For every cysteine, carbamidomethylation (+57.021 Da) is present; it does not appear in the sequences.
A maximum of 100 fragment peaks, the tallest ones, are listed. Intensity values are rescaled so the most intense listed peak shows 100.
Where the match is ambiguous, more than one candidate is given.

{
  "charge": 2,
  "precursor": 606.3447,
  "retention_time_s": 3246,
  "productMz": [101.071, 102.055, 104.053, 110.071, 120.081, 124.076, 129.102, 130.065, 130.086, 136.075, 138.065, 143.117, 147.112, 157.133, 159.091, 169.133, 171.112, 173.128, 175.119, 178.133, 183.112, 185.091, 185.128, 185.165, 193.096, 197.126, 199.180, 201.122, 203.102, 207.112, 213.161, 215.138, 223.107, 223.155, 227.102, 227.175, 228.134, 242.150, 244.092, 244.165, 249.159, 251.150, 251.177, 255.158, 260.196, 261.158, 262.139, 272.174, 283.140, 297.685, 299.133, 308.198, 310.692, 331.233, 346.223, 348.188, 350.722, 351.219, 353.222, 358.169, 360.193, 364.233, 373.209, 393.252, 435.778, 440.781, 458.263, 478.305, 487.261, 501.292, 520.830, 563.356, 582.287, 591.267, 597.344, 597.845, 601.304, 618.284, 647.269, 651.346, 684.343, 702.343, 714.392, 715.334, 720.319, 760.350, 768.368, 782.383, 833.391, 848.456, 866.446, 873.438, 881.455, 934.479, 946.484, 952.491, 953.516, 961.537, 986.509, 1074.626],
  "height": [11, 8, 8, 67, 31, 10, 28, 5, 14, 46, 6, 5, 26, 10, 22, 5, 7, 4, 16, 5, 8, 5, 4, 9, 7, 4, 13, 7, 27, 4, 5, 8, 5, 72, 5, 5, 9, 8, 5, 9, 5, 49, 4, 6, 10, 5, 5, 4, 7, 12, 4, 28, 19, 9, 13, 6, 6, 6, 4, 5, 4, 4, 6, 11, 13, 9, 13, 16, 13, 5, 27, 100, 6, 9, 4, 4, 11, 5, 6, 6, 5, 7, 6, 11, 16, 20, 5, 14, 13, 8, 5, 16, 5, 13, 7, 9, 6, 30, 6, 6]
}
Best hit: HILTGEMVAIK, probability 99%
PTMs: none
Molecular formula: C54H94N14O15S
Calculated monoisotopic mass: 1210.6744 Da
Mass error: +0.4 ppm
Bond coverage: 8 of 10
Protein: Maternal embryonic leucine zipper kinase (MELK, Q14680)
Location: 30-40
Cleavage: one end was not made by the enzyme
Fragment annotation: 102.055 -> imm(E), 104.053 -> imm(M), 110.071 -> imm(H), 129.102 -> y1-H2O, 130.086 -> y1-NH3, 147.112 -> y1, 223.155 -> a2, 251.150 -> b2, 260.196 -> y2, 331.233 -> y3, 346.223 -> b3-H2O, 364.233 -> b3, 597.344 -> prec-H2O(2+), 597.845 -> prec-H2O(2+) iso1, 651.346 -> b6, 782.383 -> b7, 848.456 -> y8, 881.455 -> b8, 934.479 -> b9-H2O, 952.491 -> b9, 961.537 -> y9, 1074.626 -> y10

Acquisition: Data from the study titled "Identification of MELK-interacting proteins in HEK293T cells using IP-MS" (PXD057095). The biological material was derived from Homo sapiens. HEK293T cells transfected 48 h with FLAG-MELK or empty vector; lysates immunoprecipitated with anti-FLAG M2 agarose, eluted with 3×FLAG peptide, trypsin digested; LC-MS/MS on Q Exactive HF. Recorded for this sample: strain: HEK293T; material: cell lysate; extract: anti-FLAG immunoprecipitate, 3×FLAG peptide eluate; time: 48 h after transfection. Digestion protease: trypsin. The instrument was Q Exactive HF, and the fragmentation method was HCD.